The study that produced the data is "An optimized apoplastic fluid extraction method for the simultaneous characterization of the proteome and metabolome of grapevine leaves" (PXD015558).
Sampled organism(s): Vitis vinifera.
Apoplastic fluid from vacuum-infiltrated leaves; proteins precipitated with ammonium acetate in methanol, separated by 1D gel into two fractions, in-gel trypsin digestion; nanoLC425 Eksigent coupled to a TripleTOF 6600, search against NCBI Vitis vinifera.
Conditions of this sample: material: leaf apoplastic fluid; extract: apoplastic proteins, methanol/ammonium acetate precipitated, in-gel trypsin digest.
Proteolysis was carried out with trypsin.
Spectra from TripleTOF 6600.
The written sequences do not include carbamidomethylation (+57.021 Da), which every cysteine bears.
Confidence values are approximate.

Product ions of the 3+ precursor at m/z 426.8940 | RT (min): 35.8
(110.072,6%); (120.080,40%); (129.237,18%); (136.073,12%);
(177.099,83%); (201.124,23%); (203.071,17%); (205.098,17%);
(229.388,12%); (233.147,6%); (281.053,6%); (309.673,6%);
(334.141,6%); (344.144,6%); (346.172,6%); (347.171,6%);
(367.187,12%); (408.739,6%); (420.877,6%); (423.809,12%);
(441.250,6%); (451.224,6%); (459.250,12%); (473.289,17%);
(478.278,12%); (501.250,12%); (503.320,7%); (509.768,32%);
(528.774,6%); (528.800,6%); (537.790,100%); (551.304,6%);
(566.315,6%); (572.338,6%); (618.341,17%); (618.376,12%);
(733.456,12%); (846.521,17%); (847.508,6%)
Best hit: GFEVIDDIKSR
Confidence: 0.95
Mods: none
Molecular formula: C56H91N15O19
Theoretical neutral mass: 1277.6616 Da
Intensity explained: 53%
Bonds covered: 5 of 10
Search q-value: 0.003
Precursor neutral mass: 1277.660 Da
Peaks accounted for:
* 537.790 = y9^2
* 177.099 = a2
* 120.080 = imm(F)
* 205.098 = b2
* 473.289 = y8^2
* 618.341 = y5
* 367.187 = y6^2
* 503.320 = y4
* 309.673 = y5^2
* 334.141 = b3
* 344.144 = internal-IDD
* 420.877 = p-H2O^3
* 528.800 = y9-H2O^2